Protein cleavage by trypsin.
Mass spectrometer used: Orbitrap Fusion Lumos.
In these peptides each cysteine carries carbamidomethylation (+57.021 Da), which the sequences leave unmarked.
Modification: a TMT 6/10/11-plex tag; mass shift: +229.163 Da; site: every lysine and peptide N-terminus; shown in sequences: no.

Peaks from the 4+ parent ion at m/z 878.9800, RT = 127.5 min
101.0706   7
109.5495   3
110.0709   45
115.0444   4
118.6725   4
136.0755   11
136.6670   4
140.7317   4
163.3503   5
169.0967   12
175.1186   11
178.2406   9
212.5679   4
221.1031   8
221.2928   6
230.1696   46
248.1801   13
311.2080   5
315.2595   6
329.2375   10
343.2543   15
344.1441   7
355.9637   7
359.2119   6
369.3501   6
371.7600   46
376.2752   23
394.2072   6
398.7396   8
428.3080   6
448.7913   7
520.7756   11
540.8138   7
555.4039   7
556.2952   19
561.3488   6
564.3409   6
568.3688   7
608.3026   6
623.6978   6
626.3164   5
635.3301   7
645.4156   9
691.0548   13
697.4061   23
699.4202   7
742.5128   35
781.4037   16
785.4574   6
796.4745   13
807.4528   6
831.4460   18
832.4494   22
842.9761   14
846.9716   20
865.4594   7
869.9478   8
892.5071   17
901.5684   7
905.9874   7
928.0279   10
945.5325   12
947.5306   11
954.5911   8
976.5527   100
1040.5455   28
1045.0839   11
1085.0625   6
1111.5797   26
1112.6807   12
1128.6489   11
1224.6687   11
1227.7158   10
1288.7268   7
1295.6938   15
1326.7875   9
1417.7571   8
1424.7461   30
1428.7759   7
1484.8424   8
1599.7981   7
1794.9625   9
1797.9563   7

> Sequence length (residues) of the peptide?
Residues: 30.

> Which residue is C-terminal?
K, that is, lysine.

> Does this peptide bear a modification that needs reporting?
Modified: yes (deamidation on N8).

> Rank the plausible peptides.
IGPAEVEN[+0.9840]ALAEHPAVAESAVVSSPDPIRK
Confidence: 95%

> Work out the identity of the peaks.
110.0709 -> imm. H; 169.0967 -> int(PA); 230.1696 -> cleaved tag; 315.2595 -> a1; 343.2543 -> b1; 344.1441 -> int(VEN[+0.9840]); 371.7600 -> y4 2+; 376.2752 -> y1; 568.3688 -> b4; 697.4061 -> b5; 699.4202 -> y11 2+; 742.5128 -> y4; 781.4037 -> b13 2+; 796.4745 -> b6; 807.4528 -> y13 2+; 842.9761 -> y14 2+; 865.4594 -> b15 2+; 892.5071 -> y15 2+; 905.9874 -> b16-H2O 2+; 928.0279 -> y16 2+; 954.5911 -> y6; 976.5527 -> y17 2+; 1040.5455 -> b8; 1045.0839 -> y18 2+; 1085.0625 -> b20-H2O 2+; 1111.5797 -> b9; 1128.6489 -> y8; 1224.6687 -> b10; 1227.7158 -> y9; 1295.6938 -> b11; 1326.7875 -> y10; 1424.7461 -> b12